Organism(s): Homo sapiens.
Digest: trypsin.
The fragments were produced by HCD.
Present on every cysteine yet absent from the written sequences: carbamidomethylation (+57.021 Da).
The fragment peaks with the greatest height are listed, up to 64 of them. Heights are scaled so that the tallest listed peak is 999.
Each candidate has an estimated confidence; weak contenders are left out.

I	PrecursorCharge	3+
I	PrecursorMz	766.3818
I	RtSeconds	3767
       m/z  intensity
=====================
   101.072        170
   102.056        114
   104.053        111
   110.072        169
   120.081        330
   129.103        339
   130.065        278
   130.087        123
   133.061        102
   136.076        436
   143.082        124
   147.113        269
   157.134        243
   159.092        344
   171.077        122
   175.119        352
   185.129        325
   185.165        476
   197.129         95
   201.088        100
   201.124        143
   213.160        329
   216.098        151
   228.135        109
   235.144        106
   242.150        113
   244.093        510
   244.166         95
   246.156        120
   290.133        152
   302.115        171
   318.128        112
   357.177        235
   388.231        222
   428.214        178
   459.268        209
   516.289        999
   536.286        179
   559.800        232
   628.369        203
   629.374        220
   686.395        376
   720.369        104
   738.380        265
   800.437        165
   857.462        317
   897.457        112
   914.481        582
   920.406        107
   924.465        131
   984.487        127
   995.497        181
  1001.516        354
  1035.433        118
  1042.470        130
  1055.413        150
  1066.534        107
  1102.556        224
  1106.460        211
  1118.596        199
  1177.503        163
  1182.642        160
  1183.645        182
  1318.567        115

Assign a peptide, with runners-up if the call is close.
#1 LAAGDGPGVWAAETSGGNGLGAAAAR (99%)

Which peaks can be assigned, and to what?
102.056 -> E immonium, 143.082 -> internal AA, 157.134 -> a2, 159.092 -> W immonium, 175.119 -> y1, 185.129 -> b2, 201.088 -> internal AE, 228.135 -> internal GLG, 242.150 -> internal LGA, 244.093 -> internal AGD, 246.156 -> y2, 318.128 -> internal ETS, 388.231 -> y4, 428.214 -> b5, 459.268 -> y5, 516.289 -> y6, 629.374 -> y7, 686.395 -> y8, 720.369 -> b9-H2O, 738.380 -> b9, 800.437 -> y9, 857.462 -> y10, 897.457 -> y11-NH3, 914.481 -> y11, 924.465 -> b10, 984.487 -> y12-NH3, 995.497 -> b11, 1001.516 -> y12, 1066.534 -> b12, 1102.556 -> y13

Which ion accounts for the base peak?
The signal at m/z 516.289 is annotated y6: the last 6 residues (GAAAAR), charge 1+.

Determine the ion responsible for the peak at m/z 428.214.
The ion b5 gives the peak at m/z 428.214; it corresponds to the first 5 residues (LAAGD), charge 1+.

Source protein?
Ubiquitin carboxyl-terminal hydrolase MINDY-2 (MINDY2, Q8NBR6), residues 35 to 60.

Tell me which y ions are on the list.
y1, y2, y4, y5, y6, y7, y8, y9, y10, y11, y12 and y13.